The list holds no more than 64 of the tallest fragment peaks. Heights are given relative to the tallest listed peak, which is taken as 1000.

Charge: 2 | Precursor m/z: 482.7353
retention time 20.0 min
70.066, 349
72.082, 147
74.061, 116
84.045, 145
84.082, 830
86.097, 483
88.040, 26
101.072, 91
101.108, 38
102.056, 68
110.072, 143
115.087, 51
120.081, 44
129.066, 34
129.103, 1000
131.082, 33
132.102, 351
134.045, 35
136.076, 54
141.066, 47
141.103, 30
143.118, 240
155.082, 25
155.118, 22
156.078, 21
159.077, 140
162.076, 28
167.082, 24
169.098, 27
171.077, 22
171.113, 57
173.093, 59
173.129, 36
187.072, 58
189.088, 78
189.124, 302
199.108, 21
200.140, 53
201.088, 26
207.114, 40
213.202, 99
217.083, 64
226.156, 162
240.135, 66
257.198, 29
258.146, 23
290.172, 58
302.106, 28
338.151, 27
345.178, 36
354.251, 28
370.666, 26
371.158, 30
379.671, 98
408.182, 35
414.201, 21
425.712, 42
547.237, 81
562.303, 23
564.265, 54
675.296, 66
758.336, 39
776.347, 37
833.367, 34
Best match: KESSDQTGI
Conf.: 0.99
PTMs: none | Molecular formula: C38H65N11O18 | Monoisotopic mass: 963.4509 Da | Share of listed intensity explained: 47% | Backbone bonds with an ion: 6 of 8 | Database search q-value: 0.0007 | Organism: Homo sapiens | Precursor neutral mass: 963.456 Da
Labelled peaks: 132.10 (y(1) +I), 189.12 (y(2) +G), 290.17 (y(3) +T), 258.15 (b(2) +KE), 345.18 (b(3) +S), 547.24 (b(5) +SD), 675.30 (b(6) +Q), 338.15 (b(6) 2+), 776.35 (b(7) +T), 833.37 (b(8) +G), 171.11 (y(2)-H2O), 240.14 (b(2)-H2O), 414.20 (b(4)-H2O), 758.34 (b(7)-H2O), 379.67 (b(7)-H2O 2+), 408.18 (b(8)-H2O 2+), 101.11 (a(1)), 74.06 (Imm-T), 84.05 (Imm-E-H2O), 84.08 (Imm-K-NH3), 86.10 (Imm-L/I), 88.04 (Imm-D), 101.07 (Imm-Q), 102.06 (Imm-E)

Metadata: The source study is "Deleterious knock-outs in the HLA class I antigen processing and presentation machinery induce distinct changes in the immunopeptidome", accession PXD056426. Taxon: Homo sapiens. Experimental condition: strain: HAP1; material: cultured cells; extract: HLA class I immunopeptides (W6/32 immunoprecipitation). Peptides analyzed as is, no protease digest. The instrument was Q Exactive HF, and the fragmentation method was HCD.